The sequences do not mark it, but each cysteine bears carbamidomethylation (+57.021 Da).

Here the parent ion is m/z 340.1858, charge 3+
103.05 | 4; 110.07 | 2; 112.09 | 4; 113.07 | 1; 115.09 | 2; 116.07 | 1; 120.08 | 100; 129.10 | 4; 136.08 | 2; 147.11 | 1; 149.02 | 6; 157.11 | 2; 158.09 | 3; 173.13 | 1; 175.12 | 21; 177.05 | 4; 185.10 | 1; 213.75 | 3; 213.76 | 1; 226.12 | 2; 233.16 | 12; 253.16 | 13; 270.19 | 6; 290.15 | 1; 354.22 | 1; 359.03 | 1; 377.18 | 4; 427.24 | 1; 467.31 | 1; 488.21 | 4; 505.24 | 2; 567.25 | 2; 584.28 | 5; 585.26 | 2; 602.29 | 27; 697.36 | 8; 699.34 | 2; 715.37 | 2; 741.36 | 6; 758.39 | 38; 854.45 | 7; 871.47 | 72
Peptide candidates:
- FIRPQSDR | 0.99
PTMs: none
Elemental formula: C44H71N15O13
Mass error: -0.0 ppm
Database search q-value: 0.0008
Measured neutral mass: 1017.536 Da
Order taken from the database: none
Ion assignments: {"175.12": "y1+", "290.15": "y2+", "377.18": "y3+", "505.24": "y4+", "602.29": "y5+", "758.39": "y6+", "871.47": "y7+", "157.11": "y1-H2O+", "158.09": "y1-NH3+", "488.21": "y4-NH3+", "584.28": "y5-H2O+", "585.26": "y5-NH3+", "741.36": "y6-NH3+", "854.45": "y7-NH3+", "427.24": "y7-H2O++", "233.16": "a2+", "226.12": "PQ internal", "270.19": "IR internal", "112.09": "Imm-R-NH3", "120.08": "Imm-F"}

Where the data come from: Species of origin: Nicotiana benthamiana. Recorded for this sample: material: leaf; extract: streptavidin-enriched biotinylated proteins; treatment: biotin labelling; method: Q Exactive HF, top7; pooled peak list. Digested with trypsin. Where isotope peaks gave a fragment's charge, it was converted to its singly charged m/z.